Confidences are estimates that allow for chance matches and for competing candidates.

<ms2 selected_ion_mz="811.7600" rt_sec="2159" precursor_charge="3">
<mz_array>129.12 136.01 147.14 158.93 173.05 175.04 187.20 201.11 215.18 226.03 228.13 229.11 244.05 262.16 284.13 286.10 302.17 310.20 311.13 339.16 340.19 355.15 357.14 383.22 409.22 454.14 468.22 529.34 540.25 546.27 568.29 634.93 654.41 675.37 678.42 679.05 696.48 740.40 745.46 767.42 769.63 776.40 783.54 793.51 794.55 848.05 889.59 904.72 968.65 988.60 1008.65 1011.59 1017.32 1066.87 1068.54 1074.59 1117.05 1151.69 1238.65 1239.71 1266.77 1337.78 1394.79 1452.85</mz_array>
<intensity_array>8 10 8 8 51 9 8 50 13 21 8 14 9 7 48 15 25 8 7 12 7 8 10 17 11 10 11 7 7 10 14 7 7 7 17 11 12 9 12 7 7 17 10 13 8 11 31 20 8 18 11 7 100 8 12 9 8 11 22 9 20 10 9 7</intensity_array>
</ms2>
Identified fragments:
- 147.14: y1 +K
- 546.27: y6
- 745.46: y8 +AQ
- 1011.59: y10 +HE
- 1068.54: y11 +G
- 1238.65: y13 +GL
- 1337.78: y14 +V
- 1452.85: y15 +D
- 783.54: y16^2 +L
- 848.05: y17^2 +E
- 904.72: y18^2 +L
- 968.65: y19^2 +Q
- 1017.32: y20^2 +P
- 678.42: y20^3
- 1066.87: y21^2 +V
- 1117.05: y22^2 +T
- 201.11: b2 +TV
- 302.17: b3 +T
- 129.12: y1-H2O
- 529.34: y6-NH3
- 284.13: b3-H2O
- 383.22: b4-H2O
- 173.05: a2
- 1239.71: y13 13C
Putative peptide: TVTVPQLELDVGLGHEAQAGEAAK [near certain, 99%]
PTMs: none; Elemental formula: C105H173N29O37; Calculated mass: 2432.2547 Da; Precursor error: +1.4 ppm; Matched intensity: 53%; Bond coverage: 15 of 23; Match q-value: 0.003; Protein: Periaxin (Prx, O55103); Position in protein: 1151-1174; Neutral mass: 2432.258 Da; Cleavage: one end was not made by the enzyme; Residues whose order the peaks leave open: T1-V2, G12-L13, H15-E16, A17-Q18, A19-A23

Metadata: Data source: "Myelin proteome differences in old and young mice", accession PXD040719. Source species: Mus musculus. Conditions of this sample: strain: C57BL/6J; material: sciatic nerve myelin fraction (pooled nerves); extract: myelin isolated by sucrose gradient ultracentrifugation. Proteolytic enzyme: trypsin. Tandem mass spectra were obtained on Orbitrap Fusion Lumos by means of HCD fragmentation. Fragments were measured at unit resolution, so match them within 0.5 m/z.